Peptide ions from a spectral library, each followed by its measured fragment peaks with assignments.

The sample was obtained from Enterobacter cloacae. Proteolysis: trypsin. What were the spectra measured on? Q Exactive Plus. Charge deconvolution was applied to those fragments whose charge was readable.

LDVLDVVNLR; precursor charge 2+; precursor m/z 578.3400
84.082 61
86.097 904 Imm-L/I
91.058 87
102.056 45
110.072 108
120.081 156
129.103 43
136.076 185
145.098 45
167.056 111
173.092 166
173.129 51
175.119 121 y1
183.113 80
185.165 134 internal VL-CO
201.124 196 a2
213.160 53 internal VL
215.102 58 internal DV
215.139 48
229.119 461 b2
235.109 45
239.095 147
249.160 83
285.009 154
293.114 79
299.061 219
302.135 333
328.187 353 b3
355.071 248
356.070 475
364.151 60
402.245 86 y3
418.995 98
465.198 63
501.315 245 y4
600.384 469 y5
715.411 999 y6
828.495 730 y7
927.563 300 y8
1042.591 196 y9
ID confidence: secure, 99%

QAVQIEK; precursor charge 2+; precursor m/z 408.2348
60.045 92
70.066 91
72.082 984 Imm-V
84.045 226 Imm-E-H2O
84.082 257 Imm-K-NH3
86.097 999 Imm-L/I
101.072 407 a1
102.055 179 Imm-E
110.072 89
120.081 142
129.103 394 y1-H2O
130.087 275 y1-NH3
136.076 121
147.113 503 y1
155.082 203
172.108 84 a2
175.119 166
182.093 131 b2-H2O
199.181 260
228.135 157 internal VQ
254.149 125
258.145 245 y2-H2O
262.152 99
276.156 188 y2
282.145 113 b3-NH3
299.172 124 b3
303.178 169
389.240 256 y3
390.206 127
410.207 128 b4-NH3
499.289 108 y4-H2O
500.273 313 y4-NH3
517.300 208 y4
522.304 185 b5-H2O
589.270 285
601.342 80
616.368 246 y5
651.348 117 b6-H2O
702.358 146
797.454 872
ID confidence: secure, 99%

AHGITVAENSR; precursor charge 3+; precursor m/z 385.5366
84.045 94 Imm-E-H2O
84.082 90
86.097 999 Imm-L/I
102.056 115 Imm-E
110.072 162 Imm-H
129.103 104
141.031 155
144.081 98
159.041 296
167.056 191
171.077 178
175.120 519 y1
185.165 278
197.094 373
209.105 139 b2
215.104 183
225.044 88
266.126 86 b3
291.080 128
299.062 201
367.070 115
376.197 247 y3
462.247 153 b5-H2O
463.227 115
480.259 213 b5
505.238 327 y4
531.302 89
576.276 423 y5
601.369 98
625.356 85
668.363 113
753.394 146
819.424 183
862.429 152
882.430 216
926.438 153
935.521 147
978.526 86
999.522 121
1042.530 107
ID confidence: secure, 99%

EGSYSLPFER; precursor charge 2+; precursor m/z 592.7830
84.045 51 Imm-E-H2O
86.097 202 Imm-L/I
102.056 92 a1
127.087 50
136.076 388 Imm-Y
169.061 68 b2-H2O
173.129 44
175.119 177 y1
187.072 45 b2
223.108 87 internal SY-CO
229.119 55
233.092 64 internal SY-H2O
251.103 37 internal SY
256.093 92 b3-H2O
266.149 42
274.103 54 b3
285.010 47
288.203 56
294.145 79
312.155 56
355.070 160
373.150 63
391.161 99
441.199 37
451.230 43 y3
459.267 86
488.179 120
506.188 53 b5-H2O
531.257 72 y4-NH3
548.284 999 y4
558.338 103
661.368 232 y5
673.364 176
744.402 197
748.399 521 y6
829.451 45
873.442 65
874.433 44
911.462 152 y7
998.493 61 y8
ID confidence: secure, 99%